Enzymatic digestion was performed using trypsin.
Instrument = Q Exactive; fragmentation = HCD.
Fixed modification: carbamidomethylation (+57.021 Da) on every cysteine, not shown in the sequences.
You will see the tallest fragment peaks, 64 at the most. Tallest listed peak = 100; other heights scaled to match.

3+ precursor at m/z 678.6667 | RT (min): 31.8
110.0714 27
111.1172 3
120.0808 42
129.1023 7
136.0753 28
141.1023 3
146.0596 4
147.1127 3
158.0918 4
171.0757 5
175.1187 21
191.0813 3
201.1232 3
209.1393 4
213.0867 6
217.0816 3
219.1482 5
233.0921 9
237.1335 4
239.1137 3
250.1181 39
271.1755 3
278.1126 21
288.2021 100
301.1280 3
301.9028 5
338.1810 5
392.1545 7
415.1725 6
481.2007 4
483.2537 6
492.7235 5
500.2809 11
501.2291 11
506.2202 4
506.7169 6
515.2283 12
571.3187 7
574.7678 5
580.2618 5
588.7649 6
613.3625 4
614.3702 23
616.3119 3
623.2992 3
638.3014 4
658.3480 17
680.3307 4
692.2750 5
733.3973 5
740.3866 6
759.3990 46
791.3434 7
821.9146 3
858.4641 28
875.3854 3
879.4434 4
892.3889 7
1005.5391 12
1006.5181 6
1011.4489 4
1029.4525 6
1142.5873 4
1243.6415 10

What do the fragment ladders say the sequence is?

At charge 3+, a precursor m/z of 678.6667 gives a neutral mass of 2032.978 Da.

y ladder as read from the C-terminus, with water plus a proton (19.018) as the base:
y1 175.1187: +156.1009 = R
y2 288.2021: +113.0834 = L/I
y4 500.2809: +212.0788 = a mass that would fit D + P
y5 571.3187: +71.0378 = A
y6 658.3480: +87.0293 = S
y7 759.3990: +101.0510 = T
y8 858.4641: +99.0651 = V
y9 1005.5391: +147.0750 = F
y10 1142.5873: +137.0482 = H
y11 1243.6415: +101.0542 = T
Last y ion to whole peptide (MH+): 790.34 = a gap, not read here

b series, read from the N-terminus, beginning at a proton (1.007):
b2 278.1126: +277.1053 = a mass that would fit N + Y
b3 392.1545: +114.0419 = N
b5 692.2750: +300.1205 = a mass that would fit H + Y, or N + W
b6 791.3434: +99.0684 = V
b7 892.3889: +101.0455 = T
b8 1029.4525: +137.0636 = H

Partial sequence: [gap 277.1053]N[gap 300.1205]VTHFVTSA[gap 212.0788]LR. L = Leu or Ile.

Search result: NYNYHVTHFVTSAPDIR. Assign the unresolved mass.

- NY: calculated 277.106, observed 277.1053
- YH: calculated 300.122, observed 300.1205
- PD: calculated 212.080, observed 212.0788
Its calculated mass is 2032.976 Da, and the precursor gives 2032.978.

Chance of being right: 99%
What each peak is:
- immonium H, 110.0714
- immonium F, 120.0808
- immonium Y, 136.0753
- y1-NH3, 158.0918
- y1, 175.1187
- internal-VT, 201.1232
- internal-HV-CO, 209.1393
- internal-PD, 213.0867
- internal-HV, 237.1335
- internal-TH, 239.1137
- a2, 250.1181
- y2-NH3, 271.1755
- b2, 278.1126
- y2, 288.2021
- internal-YH, 301.1280
- internal-HVT, 338.1810
- b3, 392.1545
- internal-NYH, 415.1725
- y4-NH3, 483.2537
- y4, 500.2809
- b8-H2O++, 506.2202
- b8-NH3++, 506.7169
- b8++, 515.2283
- y5, 571.3187
- b9++, 588.7649
- b10++, 638.3014
- y6, 658.3480
- b5, 692.2750
- y13++, 740.3866
- y7, 759.3990
- b6, 791.3434
- y14++, 821.9146
- y8, 858.4641
- b7, 892.3889
- y9, 1005.5391
- b8-H2O, 1011.4489
- b8, 1029.4525
- y10, 1142.5873
- y11, 1243.6415